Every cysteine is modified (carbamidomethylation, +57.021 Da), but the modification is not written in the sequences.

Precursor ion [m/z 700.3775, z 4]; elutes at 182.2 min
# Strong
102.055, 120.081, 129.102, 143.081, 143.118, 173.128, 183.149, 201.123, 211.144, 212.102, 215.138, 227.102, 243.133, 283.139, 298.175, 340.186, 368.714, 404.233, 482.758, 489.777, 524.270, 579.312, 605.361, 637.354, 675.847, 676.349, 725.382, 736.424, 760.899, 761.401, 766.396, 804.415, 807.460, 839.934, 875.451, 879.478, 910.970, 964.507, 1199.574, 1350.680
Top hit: IEPLSPELVAAASAVADSLPFDKQTTK
P(correct): 99%
Other possibilities: nothing close
Modified residues: none | Monoisotopic mass: 2797.4749 Da | Explained intensity: 85% | Cleavages seen: 14 of 26 | Source protein: Small ribosomal subunit protein mS31 (MRPS31, Q92665) | Protein positions: 148-174
Peak assignments: 605.361 y5; 964.507 y8; 482.758 y8²⁺; 1350.680 y12; 675.847 y12²⁺; 725.382 y13²⁺; 760.899 y14²⁺; 804.415 y15²⁺; 839.934 y16²⁺; 875.451 y17²⁺; 910.970 y18²⁺; 243.133 b2; 340.186 b3; 637.354 b6; 766.396 b7; 879.478 b8; 129.102 y1-H2O; 215.138 a2; 143.081 internal AA; 173.128 internal LS-CO; 183.149 internal PL-CO; 201.123 internal LS; 211.144 internal PL; 227.102 internal EP; 298.175 internal PLS; 524.270 internal PLSPE; 102.055 immonium E; 120.081 immonium F; 676.349 y12²⁺ isotope; 761.401 y14²⁺ isotope

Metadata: The sample is from Homo sapiens. Recorded for this sample: method: strong cation exchange fractionation; extract: strong cation exchange peptide fraction; fraction: SCX fraction 5. Proteins were proteolysed with trypsin. Dissociation method: HCD.